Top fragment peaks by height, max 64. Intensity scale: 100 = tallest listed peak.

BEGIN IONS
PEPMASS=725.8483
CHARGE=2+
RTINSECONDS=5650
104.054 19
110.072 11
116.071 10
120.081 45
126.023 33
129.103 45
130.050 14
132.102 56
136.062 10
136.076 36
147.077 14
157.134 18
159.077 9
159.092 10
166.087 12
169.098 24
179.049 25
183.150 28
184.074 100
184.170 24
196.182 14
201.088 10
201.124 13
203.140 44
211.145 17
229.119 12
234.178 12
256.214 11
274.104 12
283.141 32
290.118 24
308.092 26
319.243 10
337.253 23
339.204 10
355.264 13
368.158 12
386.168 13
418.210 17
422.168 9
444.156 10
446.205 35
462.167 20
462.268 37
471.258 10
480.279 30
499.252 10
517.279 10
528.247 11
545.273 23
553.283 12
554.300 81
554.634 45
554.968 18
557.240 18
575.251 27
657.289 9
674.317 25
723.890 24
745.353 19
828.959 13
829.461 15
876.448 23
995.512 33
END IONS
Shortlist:
1. GDTGMLPANYVEAI | 90%
PTMs: none; Elemental formula: C63H99N15O22S; Theoretical neutral mass: 1449.6810 Da; Explained intensity: 18%; Bonds covered: 5 of 13; From protein: LIM and SH3 domain protein 1 (Lasp1, Q61792); Measured neutral mass: 1449.682 Da
Peak identities: 132.102 = y1, 203.140 = y2, 136.076 = imm(Y), 575.251 = b6, 876.448 = y8, 462.167 = b5, 104.054 = imm(M), 557.240 = b6-H2O, 274.104 = b3, 444.156 = b5-H2O

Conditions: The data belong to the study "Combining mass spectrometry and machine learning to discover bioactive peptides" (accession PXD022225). The sample under study is from Mus musculus. Peptidome map of seven metabolically active mouse tissues (liver, muscle, ileum, brain, pancreas, epididymal and subcutaneous fat) from four diabetes-research mouse groups: leptin receptor-deficient db/db versus db/+ on C57BL/KS, and C57BL/6J on low-fat versus high-fat diet, with 12 animals per group. The data were used to train a machine learning model that ranks candidate bioactive peptides, some of which were then tested for function. Proteolytic digestion was not part of the sample preparation. Fragmentation by HCD.